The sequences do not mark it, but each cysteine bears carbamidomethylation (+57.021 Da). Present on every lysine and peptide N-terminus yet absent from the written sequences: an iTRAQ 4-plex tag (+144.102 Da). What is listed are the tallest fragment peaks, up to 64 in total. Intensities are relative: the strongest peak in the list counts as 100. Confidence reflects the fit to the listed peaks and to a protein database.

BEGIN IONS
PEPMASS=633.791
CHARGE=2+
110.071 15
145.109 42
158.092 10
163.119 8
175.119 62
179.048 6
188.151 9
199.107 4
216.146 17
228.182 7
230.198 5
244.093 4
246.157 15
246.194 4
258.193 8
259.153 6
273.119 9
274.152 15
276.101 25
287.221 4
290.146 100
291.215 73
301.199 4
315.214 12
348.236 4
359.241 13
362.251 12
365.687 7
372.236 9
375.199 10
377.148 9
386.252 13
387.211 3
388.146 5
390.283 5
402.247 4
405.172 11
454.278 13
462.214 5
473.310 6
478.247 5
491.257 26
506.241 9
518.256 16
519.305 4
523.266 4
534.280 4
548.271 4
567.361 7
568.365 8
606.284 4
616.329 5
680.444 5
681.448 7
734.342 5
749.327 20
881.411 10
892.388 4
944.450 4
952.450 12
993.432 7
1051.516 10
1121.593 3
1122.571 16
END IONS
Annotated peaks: 145.109 [cleaved tag], 158.092 [y1-NH3], 175.119 [y1], 246.157 [a1], 273.119 [y2-NH3], 274.152 [b1], 290.146 [y2], 375.199 [b2], 388.146 [y3-NH3], 405.172 [y3], 478.247 [a3], 506.241 [b3], 518.256 [y4], 749.327 [b5], 892.388 [y7], 993.432 [y8]
Assignment: ETMQDLN(deam)DR
Confidence: firm
Modifications: deamidation on N7 | Formula: C47[13C]3H83N14[15N]O21S | Calculated monoisotopic mass: 1265.5680 Da | Bonds covered: 7 of 8 | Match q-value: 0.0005 | Measured neutral mass: 1265.567 Da | Stretches of unproven order: Q4-D5

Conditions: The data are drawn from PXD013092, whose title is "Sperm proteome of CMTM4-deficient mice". The sample was obtained from Mus musculus. Recorded for this sample: material: sperm; itraq mix: Cmtm4 knockout and wild type. The protease here was trypsin. Note that the instrument was Q Exactive.